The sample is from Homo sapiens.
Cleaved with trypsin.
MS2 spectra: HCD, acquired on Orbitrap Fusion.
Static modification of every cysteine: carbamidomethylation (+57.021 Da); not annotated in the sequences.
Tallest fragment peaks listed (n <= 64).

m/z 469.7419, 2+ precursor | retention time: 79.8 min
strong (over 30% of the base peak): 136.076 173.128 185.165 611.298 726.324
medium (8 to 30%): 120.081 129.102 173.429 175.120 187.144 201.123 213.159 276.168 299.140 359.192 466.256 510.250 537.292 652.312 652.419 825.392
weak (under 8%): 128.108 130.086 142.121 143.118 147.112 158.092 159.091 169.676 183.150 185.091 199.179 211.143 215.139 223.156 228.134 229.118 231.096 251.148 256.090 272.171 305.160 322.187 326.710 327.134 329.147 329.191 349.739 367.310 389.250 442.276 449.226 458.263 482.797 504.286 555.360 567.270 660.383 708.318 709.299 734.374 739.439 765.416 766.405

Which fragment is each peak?
175.120 = y1 +R; 322.187 = y2 +F; 510.250 = y4 +GM; 611.298 = y5 +T; 726.324 = y6 +D; 825.392 = y7 +V; 213.159 = b2 +LV; 158.092 = y1-NH3; 305.160 = y2-NH3; 708.318 = y6-H2O; 709.299 = y6-NH3; 185.165 = a2; 120.081 = imm F

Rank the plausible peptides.
  LVDTGMFR, very strong

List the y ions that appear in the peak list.
y1, y2, y4, y5, y6 and y7.

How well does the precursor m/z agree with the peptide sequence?
m/z calculated: 469.7418. Resulting error: +0.1 ppm.